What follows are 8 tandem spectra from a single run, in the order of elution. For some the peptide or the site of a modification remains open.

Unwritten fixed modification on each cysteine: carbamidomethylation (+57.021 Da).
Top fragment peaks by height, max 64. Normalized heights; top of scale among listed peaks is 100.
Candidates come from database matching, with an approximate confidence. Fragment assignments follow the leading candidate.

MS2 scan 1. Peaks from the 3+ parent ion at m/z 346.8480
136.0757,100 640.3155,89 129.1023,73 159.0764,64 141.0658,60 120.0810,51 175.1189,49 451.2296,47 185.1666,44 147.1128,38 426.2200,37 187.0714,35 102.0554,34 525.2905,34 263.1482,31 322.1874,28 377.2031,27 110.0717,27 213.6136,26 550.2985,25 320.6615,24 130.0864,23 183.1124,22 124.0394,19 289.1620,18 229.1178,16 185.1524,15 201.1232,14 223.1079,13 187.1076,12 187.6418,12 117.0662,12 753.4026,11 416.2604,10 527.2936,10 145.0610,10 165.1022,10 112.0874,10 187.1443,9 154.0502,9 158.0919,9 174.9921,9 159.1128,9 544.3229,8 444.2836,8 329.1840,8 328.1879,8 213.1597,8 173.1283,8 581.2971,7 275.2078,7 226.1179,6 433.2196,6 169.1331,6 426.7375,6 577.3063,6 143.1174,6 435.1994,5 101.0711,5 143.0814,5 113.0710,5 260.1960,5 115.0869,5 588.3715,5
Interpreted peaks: 102.0554 = imm. E | 110.0717 = imm. H | 112.0874 = imm. R-NH3 | 158.0919 = y1-NH3 | 159.0764 = a2 | 175.1189 = y1 | 187.0714 = b2 | 213.6136 = y3++ | 263.1482 = y4++ | 289.1620 = y2 | 320.6615 = y5++ | 328.1879 = internal-VID | 377.2031 = y6++ | 426.2200 = y3 | 426.7375 = y7++ | 525.2905 = y4 | 640.3155 = y5 | 753.4026 = y6
Candidates:
  GEVIDVHNR - almost certain, 99%
Molecular formula: C43H71N15O15
Matched intensity: 40%
Observed mass: 1037.522 Da

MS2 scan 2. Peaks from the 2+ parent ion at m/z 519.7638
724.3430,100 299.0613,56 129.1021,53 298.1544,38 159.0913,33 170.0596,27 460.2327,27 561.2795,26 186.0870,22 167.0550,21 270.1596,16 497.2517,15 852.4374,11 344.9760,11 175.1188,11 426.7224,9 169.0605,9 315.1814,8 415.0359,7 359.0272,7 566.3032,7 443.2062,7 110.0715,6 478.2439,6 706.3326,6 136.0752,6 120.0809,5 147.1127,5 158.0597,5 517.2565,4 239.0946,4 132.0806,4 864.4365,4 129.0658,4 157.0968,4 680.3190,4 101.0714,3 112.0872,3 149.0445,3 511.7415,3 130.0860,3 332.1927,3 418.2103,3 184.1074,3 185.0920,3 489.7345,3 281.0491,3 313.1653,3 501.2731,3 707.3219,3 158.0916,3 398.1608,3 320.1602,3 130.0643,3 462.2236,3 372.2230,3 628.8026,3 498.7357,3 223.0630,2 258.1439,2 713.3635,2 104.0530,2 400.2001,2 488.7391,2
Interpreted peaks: 104.0530 = imm. M | 112.0872 = imm. R-NH3 | 136.0752 = imm. Y | 158.0916 = y1-NH3 | 159.0913 = imm. W | 175.1188 = y1 | 298.1544 = b2-NH3 | 315.1814 = b2 | 418.2103 = y7-NH3++ | 426.7224 = y7++ | 443.2062 = y4-NH3 | 460.2327 = y4 | 478.2439 = b3 | 561.2795 = y5 | 706.3326 = y6-H2O | 707.3219 = y6-NH3 | 724.3430 = y6 | 852.4374 = y7
Candidates:
  WKYTPMGR - almost certain, 99%
Molecular formula: C48H71N13O11S
Matched intensity: 45%
Observed mass: 1037.513 Da

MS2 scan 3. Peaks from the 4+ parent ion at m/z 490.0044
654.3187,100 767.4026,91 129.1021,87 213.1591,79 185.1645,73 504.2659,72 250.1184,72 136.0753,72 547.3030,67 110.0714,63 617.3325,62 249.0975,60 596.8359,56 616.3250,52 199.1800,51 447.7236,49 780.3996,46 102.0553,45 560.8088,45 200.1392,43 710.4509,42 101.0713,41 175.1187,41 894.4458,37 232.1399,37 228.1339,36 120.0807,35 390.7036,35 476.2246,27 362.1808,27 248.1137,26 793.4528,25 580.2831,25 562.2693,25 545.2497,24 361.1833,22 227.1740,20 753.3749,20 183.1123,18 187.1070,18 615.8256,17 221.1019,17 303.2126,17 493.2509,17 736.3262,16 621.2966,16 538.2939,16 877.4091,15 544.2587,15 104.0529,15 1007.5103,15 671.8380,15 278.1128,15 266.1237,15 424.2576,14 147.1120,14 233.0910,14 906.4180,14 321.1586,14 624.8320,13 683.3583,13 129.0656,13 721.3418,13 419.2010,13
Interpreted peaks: 101.0713 = a1 | 102.0553 = imm. E | 110.0714 = imm. H | 136.0753 = imm. Y | 175.1187 = y1 | 199.1800 = internal-LL-CO | 200.1392 = internal-LN-CO | 227.1740 = internal-LL | 228.1339 = internal-LN | 232.1399 = y2 | 248.1137 = b2-H2O | 249.0975 = b2-NH3 | 250.1184 = internal-NY-CO | 266.1237 = b2 | 278.1128 = internal-NY | 361.1833 = y3 | 362.1808 = b3-NH3 | 390.7036 = y6++ | 419.2010 = b4-NH3 | 447.7236 = y7++ | 476.2246 = b5-NH3 | 493.2509 = b5 | 504.2659 = y8++ | 560.8088 = y9++ | 562.2693 = b6-H2O | 580.2831 = b6 | 615.8256 = y10-H2O++ | 616.3250 = y10-NH3++ | 617.3325 = y5 | 624.8320 = y10++ | 780.3996 = y6 | 877.4091 = y7-NH3 | 894.4458 = y7
Candidates:
  QHLGGSQQLLNYKQEGR with an M+1 precursor - more likely than not, 65%
  QHLGGSQ[Deamidated]QLLNYKQEGR - less likely, 20%
  QHLGGSQQ[Deamidated]LLNYKQEGR - less likely, 5%
Observed mass: 1955.988 Da (M+1 peak)

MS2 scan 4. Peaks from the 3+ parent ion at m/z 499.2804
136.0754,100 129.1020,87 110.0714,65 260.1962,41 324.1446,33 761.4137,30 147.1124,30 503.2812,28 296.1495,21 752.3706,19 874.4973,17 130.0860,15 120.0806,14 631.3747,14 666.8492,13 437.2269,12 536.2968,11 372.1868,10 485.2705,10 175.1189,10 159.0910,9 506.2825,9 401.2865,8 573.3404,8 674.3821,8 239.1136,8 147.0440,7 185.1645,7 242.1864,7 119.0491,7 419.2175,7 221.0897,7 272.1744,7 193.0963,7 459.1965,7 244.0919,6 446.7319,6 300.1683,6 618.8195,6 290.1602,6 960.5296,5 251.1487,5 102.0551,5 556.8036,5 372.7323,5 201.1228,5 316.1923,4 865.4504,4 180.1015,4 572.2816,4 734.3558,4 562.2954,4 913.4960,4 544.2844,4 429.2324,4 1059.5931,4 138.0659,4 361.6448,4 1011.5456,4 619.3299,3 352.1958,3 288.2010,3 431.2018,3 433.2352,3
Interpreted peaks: 110.0714 = imm. H | 129.1020 = y1-H2O | 130.0860 = y1-NH3 | 147.1124 = y1 | 159.0910 = imm. W | 201.1228 = internal-VT | 242.1864 = y2-H2O | 244.0919 = internal-GAD | 260.1962 = y2 | 272.1744 = internal-WL-CO | 296.1495 = a2 | 300.1683 = internal-WL | 316.1923 = y6++ | 324.1446 = b2 | 372.1868 = internal-KGAD | 372.7323 = y7++ | 419.2175 = b3-H2O | 429.2324 = y4-NH3 | 433.2352 = b7++ | 437.2269 = b3 | 485.2705 = y5-H2O | 503.2812 = y5 | 536.2968 = b4 | 618.8195 = b11++ | 619.3299 = b5-H2O | 631.3747 = y6 | 666.8492 = b12-NH3++ | 734.3558 = b6-H2O | 752.3706 = b6 | 865.4504 = b7 | 960.5296 = y9 | 1059.5931 = y10
Candidates:
  HWLVTDIKGADLK - almost certain, 99%
Molecular formula: C69H110N18O19
Matched intensity: 61%
Observed mass: 1494.819 Da

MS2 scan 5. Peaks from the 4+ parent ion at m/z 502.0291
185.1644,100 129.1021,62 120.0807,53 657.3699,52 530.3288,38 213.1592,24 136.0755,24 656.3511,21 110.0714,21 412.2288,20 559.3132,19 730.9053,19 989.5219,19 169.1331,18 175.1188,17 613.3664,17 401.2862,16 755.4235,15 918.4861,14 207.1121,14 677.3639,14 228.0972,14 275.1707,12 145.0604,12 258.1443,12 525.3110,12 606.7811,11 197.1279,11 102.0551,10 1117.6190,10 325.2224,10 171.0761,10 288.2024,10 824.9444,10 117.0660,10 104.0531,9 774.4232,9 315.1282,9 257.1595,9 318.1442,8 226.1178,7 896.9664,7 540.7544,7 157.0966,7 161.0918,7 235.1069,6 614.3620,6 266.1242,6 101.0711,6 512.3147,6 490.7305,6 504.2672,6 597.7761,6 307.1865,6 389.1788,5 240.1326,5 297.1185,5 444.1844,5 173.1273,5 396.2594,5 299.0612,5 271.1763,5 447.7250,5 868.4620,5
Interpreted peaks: 101.0711 = imm. Q | 104.0531 = imm. M | 110.0714 = imm. H | 117.0660 = internal-GS-CO | 120.0807 = imm. F | 129.1021 = y1-H2O | 136.0755 = imm. Y | 145.0604 = internal-GS | 157.0966 = internal-VG | 169.1331 = internal-PV-CO | 185.1644 = a2 | 197.1279 = internal-PV | 207.1121 = internal-SF-CO | 213.1592 = b2 | 235.1069 = internal-SF | 257.1595 = y2-H2O | 258.1443 = y2-NH3 | 266.1242 = internal-HQ | 275.1707 = y2 | 325.2224 = internal-PVK | 396.2594 = internal-PVKA | 412.2288 = y3 | 525.3110 = y4 | 559.3132 = y9++ | 656.3511 = y5 | 657.3699 = y11++ | 730.9053 = y12++ | 755.4235 = y6 | 774.4232 = y13++ | 824.9444 = y14++ | 868.4620 = y15++ | 896.9664 = y16++ | 918.4861 = y7 | 989.5219 = y8 | 1117.6190 = y9
Candidates:
  IVGSTSFPVKAYVMLHQK - almost certain, 99%
Molecular formula: C93H149N23O24S
Matched intensity: 71%
Observed mass: 2004.087 Da

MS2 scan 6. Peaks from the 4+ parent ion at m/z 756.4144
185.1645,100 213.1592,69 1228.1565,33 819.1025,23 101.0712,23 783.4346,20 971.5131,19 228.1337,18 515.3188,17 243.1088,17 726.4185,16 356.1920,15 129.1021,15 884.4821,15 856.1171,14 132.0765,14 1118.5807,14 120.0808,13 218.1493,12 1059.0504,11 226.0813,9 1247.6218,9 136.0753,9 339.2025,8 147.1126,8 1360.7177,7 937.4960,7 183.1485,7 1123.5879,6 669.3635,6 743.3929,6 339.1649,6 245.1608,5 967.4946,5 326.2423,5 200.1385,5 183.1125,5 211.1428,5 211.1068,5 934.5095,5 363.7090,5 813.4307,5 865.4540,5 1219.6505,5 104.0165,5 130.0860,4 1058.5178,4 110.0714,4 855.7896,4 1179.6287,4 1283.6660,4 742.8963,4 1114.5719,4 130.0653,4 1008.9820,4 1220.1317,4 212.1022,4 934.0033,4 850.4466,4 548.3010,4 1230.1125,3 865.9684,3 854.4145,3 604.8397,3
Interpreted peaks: 101.0712 = imm. Q | 110.0714 = imm. H | 120.0808 = imm. F | 129.1021 = y1-H2O | 130.0860 = y1-NH3 | 136.0753 = imm. Y | 147.1126 = y1 | 183.1485 = internal-PL-CO | 185.1645 = a2 | 200.1385 = y2-H2O | 211.1428 = internal-PL | 212.1022 = internal-PN | 213.1592 = b2 | 218.1493 = y2 | 228.1337 = internal-LN | 243.1088 = internal-NQ | 326.2423 = b3 | 339.2025 = internal-QPL | 356.1920 = internal-LNQ | 363.7090 = y7++ | 515.3188 = y5 | 726.4185 = y7 | 783.4346 = y8 | 819.1025 = y22+++ | 884.4821 = y9 | 934.0033 = y17++ | 934.5095 = y17++ isotope | 937.4960 = y25+++ | 971.5131 = y10 | 1059.0504 = y19++ | 1114.5719 = y20-NH3++ | 1118.5807 = y11 | 1179.6287 = y21++ | 1228.1565 = y22++ | 1247.6218 = y12 | 1283.6660 = y23-NH3++ | 1360.7177 = y13
Candidates:
  LVLNQPLQSYHQLKLEFSTGPNPSIAK - almost certain, 99%
Molecular formula: C138H220N36O40
Matched intensity: 79%
Observed mass: 3021.628 Da

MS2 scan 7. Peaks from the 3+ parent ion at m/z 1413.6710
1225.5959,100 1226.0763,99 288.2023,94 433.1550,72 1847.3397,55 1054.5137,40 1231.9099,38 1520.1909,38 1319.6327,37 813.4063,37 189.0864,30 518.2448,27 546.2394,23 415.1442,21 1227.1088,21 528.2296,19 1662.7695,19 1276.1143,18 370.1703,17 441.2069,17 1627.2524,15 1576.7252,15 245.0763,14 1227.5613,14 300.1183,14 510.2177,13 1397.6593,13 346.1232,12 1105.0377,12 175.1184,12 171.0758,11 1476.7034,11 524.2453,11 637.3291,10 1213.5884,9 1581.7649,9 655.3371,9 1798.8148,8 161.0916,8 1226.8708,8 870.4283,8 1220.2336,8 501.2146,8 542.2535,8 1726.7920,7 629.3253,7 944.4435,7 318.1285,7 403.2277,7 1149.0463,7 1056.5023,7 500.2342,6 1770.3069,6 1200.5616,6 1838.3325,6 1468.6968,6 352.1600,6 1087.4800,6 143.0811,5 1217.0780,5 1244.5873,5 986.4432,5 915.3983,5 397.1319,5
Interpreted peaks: 161.0916 = a2 | 171.0758 = b2-H2O | 175.1184 = y1 | 189.0864 = b2 | 245.0763 = internal-ED | 288.2023 = y2 | 300.1183 = b3-H2O | 318.1285 = b3 | 346.1232 = internal-TED | 370.1703 = internal-PGSQ | 403.2277 = y3 | 415.1442 = b4-H2O | 433.1550 = b4 | 441.2069 = internal-PGSQA | 518.2448 = a5 | 528.2296 = b5-H2O | 542.2535 = internal-PGSQAT | 546.2394 = b5 | 629.3253 = y5 | 813.4063 = y7 | 915.3983 = b9 | 944.4435 = y8 | 986.4432 = b10 | 1054.5137 = y19++ | 1087.4800 = b11 | 1105.0377 = y20++ | 1200.5616 = b12 | 1213.5884 = y11 | 1217.0780 = y23-NH3++ | 1225.5959 = y23++ | 1227.5613 = b24-H2O++ | 1276.1143 = y24++ | 1319.6327 = y25++ | 1397.6593 = y13 | 1476.7034 = y27++ | 1520.1909 = y28++ | 1581.7649 = y15 | 1627.2524 = y30++ | 1662.7695 = y31++
Candidates:
  STEDLPGSQATLSQWSTPGSTPSRWPSPSPTAMPSPEDLR - almost certain, 99%
Molecular formula: C182H280N50O65S
Matched intensity: 69%
Observed mass: 4237.991 Da

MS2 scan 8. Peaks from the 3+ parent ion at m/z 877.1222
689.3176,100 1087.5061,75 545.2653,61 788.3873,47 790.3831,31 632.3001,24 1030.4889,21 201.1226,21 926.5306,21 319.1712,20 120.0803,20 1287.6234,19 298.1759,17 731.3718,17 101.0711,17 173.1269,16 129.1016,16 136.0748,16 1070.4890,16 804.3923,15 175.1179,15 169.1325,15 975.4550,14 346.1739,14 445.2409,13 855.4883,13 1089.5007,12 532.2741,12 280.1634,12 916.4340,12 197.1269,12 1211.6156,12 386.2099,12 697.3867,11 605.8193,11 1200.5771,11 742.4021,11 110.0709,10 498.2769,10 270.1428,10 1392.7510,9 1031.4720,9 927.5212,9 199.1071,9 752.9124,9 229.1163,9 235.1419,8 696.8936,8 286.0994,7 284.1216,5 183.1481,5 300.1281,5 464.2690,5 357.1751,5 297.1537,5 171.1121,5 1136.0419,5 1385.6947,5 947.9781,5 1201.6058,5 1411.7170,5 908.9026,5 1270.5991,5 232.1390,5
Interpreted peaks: 101.0711 = imm. Q | 120.0803 = imm. F | 171.1121 = a2 | 173.1269 = internal-SL-CO | 175.1179 = y1 | 199.1071 = b2 | 201.1226 = internal-SL | 232.1390 = y2 | 280.1634 = internal-SPL-H2O | 298.1759 = internal-SPL | 300.1281 = internal-GNQ | 319.1712 = y3 | 346.1739 = b3 | 445.2409 = b4 | 532.2741 = b5 | 545.2653 = y5 | 632.3001 = y6 | 689.3176 = y7 | 742.4021 = b7 | 788.3873 = y8 | 855.4883 = b8 | 926.5306 = b9 | 1030.4889 = y10 | 1070.4890 = y11-NH3 | 1087.5061 = y11 | 1211.6156 = b12-H2O | 1270.5991 = y13-NH3 | 1287.6234 = y13
Candidates:
  TPFVSPLLASQ[Deamidated]SLSIGNQVGSPESGR - highly likely, 90%
  TPFVSPLLASQSLSIGNQVGSPESGR with an M+1 precursor - less likely, 10%
The extra dalton could be deamidation or an isotope peak.
Molecular formula: C114H185N31O40
Matched intensity: 64%
Observed mass: 2628.345 Da

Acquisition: The sample was obtained from Homo sapiens. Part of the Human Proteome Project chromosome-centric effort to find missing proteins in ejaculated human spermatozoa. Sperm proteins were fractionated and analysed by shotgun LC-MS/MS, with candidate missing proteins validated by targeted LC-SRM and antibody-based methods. Sample details: material: ejaculated spermatozoa. The peptides result from digestion with trypsin. Fragmentation was done with HCD.